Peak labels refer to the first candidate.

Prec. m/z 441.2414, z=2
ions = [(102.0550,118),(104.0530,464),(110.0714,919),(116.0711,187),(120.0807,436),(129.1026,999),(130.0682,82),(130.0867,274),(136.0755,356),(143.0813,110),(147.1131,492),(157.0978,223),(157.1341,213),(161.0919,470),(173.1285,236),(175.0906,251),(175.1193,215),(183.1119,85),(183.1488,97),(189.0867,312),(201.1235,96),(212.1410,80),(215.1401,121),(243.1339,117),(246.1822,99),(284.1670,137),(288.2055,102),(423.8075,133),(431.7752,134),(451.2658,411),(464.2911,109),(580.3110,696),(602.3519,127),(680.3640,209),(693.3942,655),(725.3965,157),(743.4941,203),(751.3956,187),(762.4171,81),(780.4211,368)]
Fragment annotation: y1 +R (175.12); y2 +I (288.21); y3 +Y (451.27); y4 +E (580.31); y5 +L (693.39); y6 +S (780.42); b2 +TS (189.09); y6-H2O (762.42); a2 (161.09); Imm-E (102.06); Imm-Y (136.08)
Candidates, best first:
1. TSLEYIR [confident, 99%]
Modifications: none
Theoretical neutral mass: 880.4654 Da
Explained intensity: 35%
Stretches of unproven order: none

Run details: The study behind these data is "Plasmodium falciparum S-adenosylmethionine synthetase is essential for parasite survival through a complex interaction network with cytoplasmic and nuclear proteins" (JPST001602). Proteolytic enzyme: trypsin. Fragment ions were generated by HCD.